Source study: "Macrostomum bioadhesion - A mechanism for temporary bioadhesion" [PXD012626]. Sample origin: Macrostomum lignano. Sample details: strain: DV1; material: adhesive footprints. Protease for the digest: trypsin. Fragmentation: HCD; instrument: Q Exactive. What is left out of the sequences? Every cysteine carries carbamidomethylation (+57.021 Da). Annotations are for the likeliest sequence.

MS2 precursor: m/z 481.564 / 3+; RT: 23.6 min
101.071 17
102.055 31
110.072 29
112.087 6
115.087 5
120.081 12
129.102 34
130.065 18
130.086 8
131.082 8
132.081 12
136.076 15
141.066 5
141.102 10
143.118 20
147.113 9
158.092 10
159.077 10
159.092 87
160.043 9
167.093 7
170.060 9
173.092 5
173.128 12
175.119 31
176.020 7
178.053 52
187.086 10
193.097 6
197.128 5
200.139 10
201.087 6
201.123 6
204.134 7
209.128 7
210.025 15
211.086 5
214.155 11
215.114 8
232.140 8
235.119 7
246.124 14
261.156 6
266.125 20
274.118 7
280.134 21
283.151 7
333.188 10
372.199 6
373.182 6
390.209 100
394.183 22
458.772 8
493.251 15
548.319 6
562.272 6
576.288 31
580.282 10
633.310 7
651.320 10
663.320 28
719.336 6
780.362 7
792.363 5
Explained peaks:
175.119,y1
232.140,y2
333.188,y3
390.209,y4
576.288,y5
663.320,y6
792.363,y7
266.125,b3
394.183,b4
493.251,b5
580.282,b6
651.320,b7
780.362,b8
158.092,y1-NH3
215.114,y2-NH3
372.199,y4-H2O
373.182,y4-NH3
280.134,y5-NH3(2+)
562.272,b6-H2O
633.310,b7-H2O
101.071,a2
131.082,int(SA-CO)
141.066,int(SA-H2O)
159.077,int(SA)
173.092,int(AE-CO)
201.087,int(AE)
246.124,int(SW-CO)
274.118,int(SW)
102.055,immonium E
110.072,immonium H
112.087,immonium R-NH3
159.092,immonium W
Peptide call: AGHQVSAESWGTGR
Estimated probability: 0.99
Also possible: none found
PTMs: none; Molecular formula: C60H91N21O21; Calculated monoisotopic mass: 1441.6698 Da; Explained intensity: 62%; Bonds covered: 11 of 13; Neutral mass: 1441.670 Da